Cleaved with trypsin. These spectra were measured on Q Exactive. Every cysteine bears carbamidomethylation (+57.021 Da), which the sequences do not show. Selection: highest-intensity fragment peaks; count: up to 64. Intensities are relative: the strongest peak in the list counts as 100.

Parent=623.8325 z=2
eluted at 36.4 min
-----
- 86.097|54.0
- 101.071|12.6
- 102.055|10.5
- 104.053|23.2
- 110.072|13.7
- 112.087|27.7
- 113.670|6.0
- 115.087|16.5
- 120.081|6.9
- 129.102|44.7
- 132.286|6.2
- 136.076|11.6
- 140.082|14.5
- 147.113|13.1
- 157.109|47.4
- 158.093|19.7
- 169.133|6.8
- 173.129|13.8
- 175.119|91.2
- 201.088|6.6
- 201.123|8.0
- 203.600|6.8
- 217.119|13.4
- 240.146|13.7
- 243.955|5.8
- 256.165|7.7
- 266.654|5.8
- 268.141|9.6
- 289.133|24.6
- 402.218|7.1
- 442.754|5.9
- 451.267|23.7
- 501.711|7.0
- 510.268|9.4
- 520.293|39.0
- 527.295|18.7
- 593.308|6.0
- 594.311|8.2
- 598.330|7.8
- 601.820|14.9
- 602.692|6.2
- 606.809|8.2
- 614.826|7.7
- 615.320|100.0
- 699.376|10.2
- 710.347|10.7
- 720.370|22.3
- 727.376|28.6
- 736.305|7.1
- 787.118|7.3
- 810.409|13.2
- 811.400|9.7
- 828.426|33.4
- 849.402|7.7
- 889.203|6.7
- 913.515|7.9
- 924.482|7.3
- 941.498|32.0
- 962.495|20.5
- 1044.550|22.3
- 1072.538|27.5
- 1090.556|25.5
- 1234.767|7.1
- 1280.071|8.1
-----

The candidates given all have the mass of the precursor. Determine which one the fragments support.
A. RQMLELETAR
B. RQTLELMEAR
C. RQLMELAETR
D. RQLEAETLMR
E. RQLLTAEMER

D, namely RQLEAETLMR. b and y ions matched in the spectrum: 4 for A, 4 for B, 5 for C, 12 for D and 5 for E.

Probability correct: 99%
Ions assigned:
175.119	y1
520.293	y4
720.370	y6
849.402	y7
962.495	y8
1090.556	y9
527.295	b4
598.330	b5
727.376	b6
828.426	b7
941.498	b8
1072.538	b9
157.109	y1-H2O
158.093	y1-NH3
289.133	y2-NH3
402.218	y3-NH3
268.141	b2-NH3
510.268	b4-NH3
710.347	b6-NH3
810.409	b7-H2O
811.400	b7-NH3
924.482	b8-NH3
699.376	a6
913.515	a8
1044.550	a9
614.826	p-H2O++
615.320	p-NH3++
201.088	int. EA
86.097	imm(L/I)
101.071	imm(Q)
102.055	imm(E)
104.053	imm(M)
112.087	imm(R-NH3)